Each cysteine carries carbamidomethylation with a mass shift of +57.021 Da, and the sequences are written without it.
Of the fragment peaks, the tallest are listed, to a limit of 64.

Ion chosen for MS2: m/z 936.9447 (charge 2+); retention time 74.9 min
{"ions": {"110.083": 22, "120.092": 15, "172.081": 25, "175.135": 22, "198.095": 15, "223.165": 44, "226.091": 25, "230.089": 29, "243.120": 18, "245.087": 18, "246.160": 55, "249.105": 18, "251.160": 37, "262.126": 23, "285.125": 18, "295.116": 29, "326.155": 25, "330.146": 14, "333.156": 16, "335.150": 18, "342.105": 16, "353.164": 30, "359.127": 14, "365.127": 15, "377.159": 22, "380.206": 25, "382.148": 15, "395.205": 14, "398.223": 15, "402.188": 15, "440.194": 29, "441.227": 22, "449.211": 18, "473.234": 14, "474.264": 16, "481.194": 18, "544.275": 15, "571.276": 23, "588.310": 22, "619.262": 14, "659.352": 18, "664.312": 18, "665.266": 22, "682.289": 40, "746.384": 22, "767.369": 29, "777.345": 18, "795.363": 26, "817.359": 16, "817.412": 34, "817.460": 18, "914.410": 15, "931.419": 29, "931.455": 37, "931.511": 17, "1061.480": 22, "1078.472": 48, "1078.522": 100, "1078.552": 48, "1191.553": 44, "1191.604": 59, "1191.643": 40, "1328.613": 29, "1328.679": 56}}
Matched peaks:
246.160: y(2) +AR
474.264: y(4) +VE
588.310: y(5) +N
659.352: y(6) +A
746.384: y(7) +S
817.412: y(8) +A
931.455: y(9) +N
1078.522: y(10) +F
1191.604: y(11) +L
1328.679: y(12) +H
330.146: b(4)
682.289: b(7) +SQH
795.363: b(8) +L
571.276: y(5)-NH3
665.266: b(7)-NH3
333.156: FNA internal
Candidates, best first:
#1 NGASSQHLFNASANVEAR	secure, 99%
Chemical formula: C77H121N27O28 | Theoretical neutral mass: 1871.8874 Da | Bond coverage: 11 of 17 | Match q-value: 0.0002 | Precursor neutral mass: 1871.875 Da | Order taken from the database: N1-S4, S5-Q6, V15-E16, A17-R18

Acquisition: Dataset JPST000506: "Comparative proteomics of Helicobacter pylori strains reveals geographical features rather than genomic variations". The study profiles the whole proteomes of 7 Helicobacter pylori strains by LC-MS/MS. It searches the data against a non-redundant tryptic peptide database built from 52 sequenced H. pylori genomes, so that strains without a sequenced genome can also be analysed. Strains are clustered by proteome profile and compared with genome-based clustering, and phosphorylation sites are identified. Conditions of this sample: organism: Helicobacter pylori. The proteins were cleaved with trypsin.